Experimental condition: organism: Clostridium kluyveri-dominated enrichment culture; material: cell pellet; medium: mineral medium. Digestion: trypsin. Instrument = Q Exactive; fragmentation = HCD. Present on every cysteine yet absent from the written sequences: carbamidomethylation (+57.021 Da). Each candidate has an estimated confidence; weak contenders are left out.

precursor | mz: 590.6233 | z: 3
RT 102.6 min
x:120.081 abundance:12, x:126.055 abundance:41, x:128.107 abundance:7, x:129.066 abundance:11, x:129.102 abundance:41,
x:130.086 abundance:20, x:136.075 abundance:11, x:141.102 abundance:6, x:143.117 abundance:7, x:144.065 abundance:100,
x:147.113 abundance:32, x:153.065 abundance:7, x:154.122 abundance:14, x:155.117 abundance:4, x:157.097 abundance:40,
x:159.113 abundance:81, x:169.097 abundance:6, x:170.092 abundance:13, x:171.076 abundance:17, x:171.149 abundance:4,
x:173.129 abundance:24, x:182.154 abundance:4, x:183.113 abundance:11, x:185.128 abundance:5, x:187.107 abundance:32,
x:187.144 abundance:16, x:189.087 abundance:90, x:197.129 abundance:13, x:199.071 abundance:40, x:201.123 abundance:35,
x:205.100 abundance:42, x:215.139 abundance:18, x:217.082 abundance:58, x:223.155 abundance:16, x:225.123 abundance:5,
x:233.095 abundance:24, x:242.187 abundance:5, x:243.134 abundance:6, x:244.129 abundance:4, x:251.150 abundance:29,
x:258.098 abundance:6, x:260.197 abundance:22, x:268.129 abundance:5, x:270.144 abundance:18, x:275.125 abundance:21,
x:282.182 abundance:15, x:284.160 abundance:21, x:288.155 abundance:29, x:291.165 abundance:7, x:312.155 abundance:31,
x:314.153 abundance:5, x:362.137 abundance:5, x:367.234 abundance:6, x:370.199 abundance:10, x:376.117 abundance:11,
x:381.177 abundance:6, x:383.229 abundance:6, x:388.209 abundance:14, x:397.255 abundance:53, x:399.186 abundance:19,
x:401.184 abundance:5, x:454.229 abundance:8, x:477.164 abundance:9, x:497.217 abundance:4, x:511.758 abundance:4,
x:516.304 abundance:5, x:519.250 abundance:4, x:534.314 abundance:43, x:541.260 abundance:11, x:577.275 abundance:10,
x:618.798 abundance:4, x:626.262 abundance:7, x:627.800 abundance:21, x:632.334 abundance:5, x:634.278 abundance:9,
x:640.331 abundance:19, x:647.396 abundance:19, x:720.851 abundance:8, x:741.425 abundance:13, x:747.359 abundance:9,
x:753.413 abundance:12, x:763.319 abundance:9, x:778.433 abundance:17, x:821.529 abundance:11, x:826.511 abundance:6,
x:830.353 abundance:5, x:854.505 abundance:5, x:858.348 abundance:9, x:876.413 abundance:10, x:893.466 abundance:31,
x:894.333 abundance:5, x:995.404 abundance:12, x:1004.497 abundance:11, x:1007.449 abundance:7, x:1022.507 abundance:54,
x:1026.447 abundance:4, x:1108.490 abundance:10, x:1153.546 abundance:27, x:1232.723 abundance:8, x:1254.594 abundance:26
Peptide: DTLSVTMEDMLHHIK
How sure: secure, 99%
Modifications: none
Molecular formula: C75H124N20O25S2
Matched intensity: 45%
Bonds covered: 12 of 14
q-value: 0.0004
Neutral mass: 1768.848 Da
Order not fixed by the main ion series: D1-T2, S4-V5
Labelled peaks:
ion	m/z
y1	147.113
y2	260.197
y3	397.255
y4	534.314
y5	647.396
y6	778.433
y7	893.466
y8	1022.507
y8^2+	511.758
y9	1153.546
y9^2+	577.275
y10	1254.594
y10^2+	627.800
y12^2+	720.851
b2	217.082
y1-H2O	129.102
y1-NH3	130.086
y2-H2O	242.187
y4-H2O	516.304
y8-H2O	1004.497
y10-H2O^2+	618.798
b2-H2O	199.071
b3-H2O	312.155
b4-H2O	399.186
a2	189.087
internal SVT-H2O	270.144
internal SVT	288.155
internal TME	362.137
internal MED	376.117
internal LHH	388.209
internal TMED	477.164
internal DMLH	497.217
internal MLHH	519.250